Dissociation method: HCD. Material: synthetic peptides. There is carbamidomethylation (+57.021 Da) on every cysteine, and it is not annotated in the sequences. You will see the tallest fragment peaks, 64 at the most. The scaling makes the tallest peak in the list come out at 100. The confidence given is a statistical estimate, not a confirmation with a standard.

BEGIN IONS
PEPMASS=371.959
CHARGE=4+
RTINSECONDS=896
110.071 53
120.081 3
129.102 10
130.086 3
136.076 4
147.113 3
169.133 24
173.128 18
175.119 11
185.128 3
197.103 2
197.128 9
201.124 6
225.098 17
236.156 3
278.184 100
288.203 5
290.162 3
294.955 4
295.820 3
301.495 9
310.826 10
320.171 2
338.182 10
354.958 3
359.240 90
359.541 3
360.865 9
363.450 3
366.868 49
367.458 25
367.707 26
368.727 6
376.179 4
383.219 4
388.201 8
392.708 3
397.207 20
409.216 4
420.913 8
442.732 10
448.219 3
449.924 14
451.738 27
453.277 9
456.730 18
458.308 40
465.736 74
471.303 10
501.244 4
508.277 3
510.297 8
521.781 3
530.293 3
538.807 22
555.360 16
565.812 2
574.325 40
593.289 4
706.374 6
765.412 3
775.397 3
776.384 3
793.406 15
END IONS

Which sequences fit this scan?
HSLAGNGRHPVALR (confidence 0.99)

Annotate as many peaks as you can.
110.071 → immonium H
169.133 → internal PV-28
173.128 → internal SL-28
175.119 → y1
185.128 → internal LA
197.103 → a2
197.128 → internal PV
201.124 → internal SL
225.098 → b2
278.184 → y5(2+)
288.203 → y2
310.826 → b9(3+)
320.171 → b3-18
338.182 → b3
359.240 → y3
359.541 → y10(3+)
367.458 → precursor-18(4+)
367.707 → precursor-17(4+)
383.219 → y11(3+)
388.201 → b8-18(2+)
397.207 → b8(2+)
409.216 → b4
420.913 → y12(3+)
449.924 → y13(3+)
453.277 → y8(2+)
456.730 → b9-18(2+)
458.308 → y4
465.736 → b9(2+)
510.297 → y9(2+)
530.293 → y10-17(2+)
538.807 → y10(2+)
555.360 → y5
565.812 → y11-17(2+)
574.325 → y11(2+)
765.412 → a8
775.397 → b8-18
776.384 → b8-17
793.406 → b8

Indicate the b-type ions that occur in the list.
b2, b3, b4, b8 and b9.

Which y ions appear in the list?
y1, y2, y3, y4, y5, y8, y9, y10, y11, y12 and y13.

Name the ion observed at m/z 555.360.
That peak, m/z 555.360, is y5: the last 5 residues (PVALR), charge 1+.

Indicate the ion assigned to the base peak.
m/z 278.184 is due to y5(2+), that is, the last 5 residues (PVALR), charge 2+.